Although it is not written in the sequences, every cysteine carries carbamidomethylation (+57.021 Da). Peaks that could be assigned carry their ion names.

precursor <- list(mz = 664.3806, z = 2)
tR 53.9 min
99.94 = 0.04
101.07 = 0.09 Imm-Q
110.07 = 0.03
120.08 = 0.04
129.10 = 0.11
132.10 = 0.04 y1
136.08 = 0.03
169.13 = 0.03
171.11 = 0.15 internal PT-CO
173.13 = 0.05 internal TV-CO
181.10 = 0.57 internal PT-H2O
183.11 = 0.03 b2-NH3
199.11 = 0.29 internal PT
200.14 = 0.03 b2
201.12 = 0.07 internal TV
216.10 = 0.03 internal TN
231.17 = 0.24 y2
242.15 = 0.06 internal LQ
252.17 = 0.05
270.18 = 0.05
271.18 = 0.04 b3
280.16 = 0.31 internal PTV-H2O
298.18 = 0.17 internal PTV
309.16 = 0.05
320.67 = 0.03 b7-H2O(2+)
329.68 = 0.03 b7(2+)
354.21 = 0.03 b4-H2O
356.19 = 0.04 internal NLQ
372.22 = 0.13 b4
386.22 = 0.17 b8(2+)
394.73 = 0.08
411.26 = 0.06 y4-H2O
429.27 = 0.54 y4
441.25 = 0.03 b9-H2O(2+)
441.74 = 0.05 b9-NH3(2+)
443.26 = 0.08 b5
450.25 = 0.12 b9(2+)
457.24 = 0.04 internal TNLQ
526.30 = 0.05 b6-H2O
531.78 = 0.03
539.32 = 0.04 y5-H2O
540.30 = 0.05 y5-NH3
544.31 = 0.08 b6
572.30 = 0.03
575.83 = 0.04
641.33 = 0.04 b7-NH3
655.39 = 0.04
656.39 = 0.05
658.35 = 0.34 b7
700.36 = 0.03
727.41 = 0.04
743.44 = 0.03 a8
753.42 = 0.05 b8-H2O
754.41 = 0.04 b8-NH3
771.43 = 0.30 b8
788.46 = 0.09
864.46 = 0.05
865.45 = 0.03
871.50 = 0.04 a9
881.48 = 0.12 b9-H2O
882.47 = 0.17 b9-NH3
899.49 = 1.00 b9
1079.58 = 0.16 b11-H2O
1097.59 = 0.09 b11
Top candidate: KAATATNLQPTVL
ID confidence: 99%
Could also be: none in contention
Modified residues: none; Chemical formula: C58H102N16O19; Precursor error: -3.1 ppm; Share of listed intensity explained: 87%; Source protein: Putative immunoreactive 43 kDa antigen PG32 (PBR_2501, D8DZE1); Residues: 265-277; Protein's organism: Segatella baroniae; Precursor neutral mass: 1326.747 Da; Termini: one end was not made by the enzyme; Order not fixed by the main ion series: K1-A2, P10-T11

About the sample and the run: The sample was prepared from Segatella baroniae B14. Prevotella bryantii B14 was grown anaerobically with or without monensin (ethanol vehicle control) and sampled over 72 h for label-free proteomics. The design compares monensin-treated and control cultures across time points, with triplicate cultures. Proteins were subjected to digestion with trypsin. The mass spectrometer used was Q Exactive HF, with HCD as the fragmentation method.